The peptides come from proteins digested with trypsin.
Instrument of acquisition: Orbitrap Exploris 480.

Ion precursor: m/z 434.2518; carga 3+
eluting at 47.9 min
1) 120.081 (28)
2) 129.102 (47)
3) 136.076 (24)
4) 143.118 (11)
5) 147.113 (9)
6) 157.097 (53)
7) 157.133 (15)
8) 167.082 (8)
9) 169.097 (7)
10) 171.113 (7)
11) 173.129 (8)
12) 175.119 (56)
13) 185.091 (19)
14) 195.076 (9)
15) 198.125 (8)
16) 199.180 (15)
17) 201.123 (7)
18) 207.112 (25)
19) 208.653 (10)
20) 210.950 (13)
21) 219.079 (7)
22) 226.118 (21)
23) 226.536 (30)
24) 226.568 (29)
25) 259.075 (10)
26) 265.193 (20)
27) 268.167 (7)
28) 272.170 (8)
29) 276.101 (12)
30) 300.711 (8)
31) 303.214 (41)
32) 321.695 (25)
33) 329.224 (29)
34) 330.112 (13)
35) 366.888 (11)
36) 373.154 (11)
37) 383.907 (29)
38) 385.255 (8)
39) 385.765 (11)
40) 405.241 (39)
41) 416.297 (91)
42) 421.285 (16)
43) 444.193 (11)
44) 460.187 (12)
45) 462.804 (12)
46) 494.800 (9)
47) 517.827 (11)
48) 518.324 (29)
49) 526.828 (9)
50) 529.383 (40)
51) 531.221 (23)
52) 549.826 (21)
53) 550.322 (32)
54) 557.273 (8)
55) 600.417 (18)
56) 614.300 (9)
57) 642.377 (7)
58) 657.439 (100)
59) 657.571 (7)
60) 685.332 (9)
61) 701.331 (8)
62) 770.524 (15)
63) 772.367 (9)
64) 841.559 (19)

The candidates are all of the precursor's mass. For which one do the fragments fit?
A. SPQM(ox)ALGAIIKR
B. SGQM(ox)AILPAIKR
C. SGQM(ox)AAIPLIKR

The answer is A, SPQM(ox)ALGAIIKR.

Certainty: very strong, 99%
Marked peaks: int. LG-28 at 143.118; a2 at 157.097; b2-18 at 167.082; int. LG at 171.113; y1 at 175.119; b2 at 185.091; int. PQ-28 at 198.125; y3^2 at 208.653; int. M(ox)A at 219.079; int. PQ at 226.118; y4^2 at 265.193; int. QM(ox) at 276.101; y5^2 at 300.711; y2 at 303.214; y6^2 at 329.224; int. PQM(ox) at 373.154; y7^2 at 385.765; y11^3 at 405.241; y3 at 416.297; y8^2 at 421.285; int. PQM(ox)A at 444.193; b4 at 460.187; y9-64^2 at 462.804; y9^2 at 494.800; y4 at 529.383; b5 at 531.221; y10-17^2 at 550.322; int. PQM(ox)AL at 557.273; y5 at 600.417; int. PQM(ox)ALG at 614.300; y6 at 657.439; b7 at 701.331; y7 at 770.524; b8 at 772.367; y8 at 841.559